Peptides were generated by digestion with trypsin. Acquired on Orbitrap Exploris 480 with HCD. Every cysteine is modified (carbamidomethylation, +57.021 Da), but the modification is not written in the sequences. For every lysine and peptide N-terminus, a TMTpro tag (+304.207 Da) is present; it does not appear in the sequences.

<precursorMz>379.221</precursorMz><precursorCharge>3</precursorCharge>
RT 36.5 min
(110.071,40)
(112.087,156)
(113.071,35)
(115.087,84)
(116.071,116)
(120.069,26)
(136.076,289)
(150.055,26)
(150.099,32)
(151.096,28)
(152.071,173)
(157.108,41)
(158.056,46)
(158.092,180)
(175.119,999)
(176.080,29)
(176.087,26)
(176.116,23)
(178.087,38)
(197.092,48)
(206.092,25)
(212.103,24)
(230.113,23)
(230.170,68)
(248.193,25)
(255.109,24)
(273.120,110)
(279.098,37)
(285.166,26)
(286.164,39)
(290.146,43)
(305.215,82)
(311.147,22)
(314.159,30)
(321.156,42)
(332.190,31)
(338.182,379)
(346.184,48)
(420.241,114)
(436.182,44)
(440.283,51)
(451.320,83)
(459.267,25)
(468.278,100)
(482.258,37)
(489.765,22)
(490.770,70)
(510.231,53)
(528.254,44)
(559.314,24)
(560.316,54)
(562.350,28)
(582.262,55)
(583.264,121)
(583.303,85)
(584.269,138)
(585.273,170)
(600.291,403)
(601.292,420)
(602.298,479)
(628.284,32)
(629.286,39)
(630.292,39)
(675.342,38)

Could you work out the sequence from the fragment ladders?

Precursor m/z 379.221 at 3+ works out to 1134.641 Da neutral mass.

Start at 19.018 (water plus a proton) and follow the y series from the C-terminus:
y1 175.119: +156.101 = R
y3 346.184: +171.065 = a gap consistent with G + N
y4 459.267: +113.083 = L/I
y5 560.316: +101.049 = T
y6 675.342: +115.026 = D
Final y -> MH+: 460.31 = R with the terminal +304.21

So far the sequence reads RDTL(171.065 Da)R, with masses in place of the unread parts. L stands for leucine or isoleucine, which have the same mass.

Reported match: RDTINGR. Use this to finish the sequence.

The gap of 171.065 is NG, calculated 171.064.
Whole peptide: calculated 1134.643 Da, measured 1134.641.

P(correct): 0.98
Fragment annotation:
y1+ 175.12
y3+ 346.18
y4+ 459.27
y5+ 560.32
y6+ 675.34
y1-H2O+ 157.11
y1-NH3+ 158.09
b2-NH3+ 559.31
imm. R-NH3 112.09
cleaved tag 305.22